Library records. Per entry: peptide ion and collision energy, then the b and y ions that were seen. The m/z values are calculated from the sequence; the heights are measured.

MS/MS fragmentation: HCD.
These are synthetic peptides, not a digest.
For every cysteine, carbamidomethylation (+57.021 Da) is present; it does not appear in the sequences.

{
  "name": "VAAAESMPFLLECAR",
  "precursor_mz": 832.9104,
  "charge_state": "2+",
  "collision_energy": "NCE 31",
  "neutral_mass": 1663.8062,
  "mz": [171.113,175.119,242.150,246.156,313.187,406.187,503.263,529.262,535.229,648.313,660.302,761.397,908.466,1005.519,1130.591,1136.559,1223.591,1352.634,1423.671,1494.708,1565.745],
  "intensity": [176,368,328,22,81,61,55,16,80,75,29,22,33,999,9,163,254,117,68,33,4],
  "label": ["b2","y1","b3","y2","b4","y3","y8^2+","b6","y4","y5","b7","y6","y7","y8","b11","y9","y10","y11","y12","y13","y14"]
}

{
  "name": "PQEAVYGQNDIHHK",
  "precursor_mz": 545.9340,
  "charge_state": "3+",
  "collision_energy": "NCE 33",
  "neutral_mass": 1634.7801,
  "mz": [147.113,226.119,267.661,284.172,325.174,355.161,382.196,421.231,426.198,474.736,525.267,534.315,556.268,605.802,641.320,649.342,688.330,705.842,745.352,763.385,873.410,891.443,948.465,1102.480,1111.528,1210.596],
  "intensity": [274,739,36,700,34,615,54,469,979,195,999,308,321,73,43,269,185,95,126,540,56,113,623,74,438,89],
  "label": ["y1","b2","y4^2+","y2","y5^2+","b3","y6^2+","y3","b4","y8^2+","b5","y4","y9^2+","y10^2+","y11^2+","y5","b6","y12^2+","b7","y6","b8","y7","y8","b10","y9","y10"]
}

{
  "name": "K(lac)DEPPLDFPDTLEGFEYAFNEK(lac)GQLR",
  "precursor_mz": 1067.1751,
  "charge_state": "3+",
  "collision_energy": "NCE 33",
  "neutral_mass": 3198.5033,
  "mz": [175.119,288.203,316.150,445.193,473.283,673.399,867.409,916.485,1014.478,1063.553,1134.590,1297.654],
  "intensity": [719,349,263,269,340,353,356,445,495,999,768,354],
  "label": ["y1","y2","b2","b3","y4","y5","b7","y7","b8","y8","y9","y10"]
}

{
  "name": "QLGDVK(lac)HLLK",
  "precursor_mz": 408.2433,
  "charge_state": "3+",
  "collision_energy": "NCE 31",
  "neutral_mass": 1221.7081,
  "mz": [147.113,242.150,255.674,260.197,299.171,355.732,373.281,405.266,414.198,462.779,491.290,510.340,547.832,710.456,713.383,809.524,924.551,981.573],
  "intensity": [999,463,61,323,7,140,185,369,90,205,800,231,95,272,4,84,41,21],
  "label": ["y1","b2","y4^2+","y2","b3","y5^2+","y3","y6^2+","b4","y7^2+","y8^2+","y4","y9^2+","y5","b6","y6","y7","y8"]
}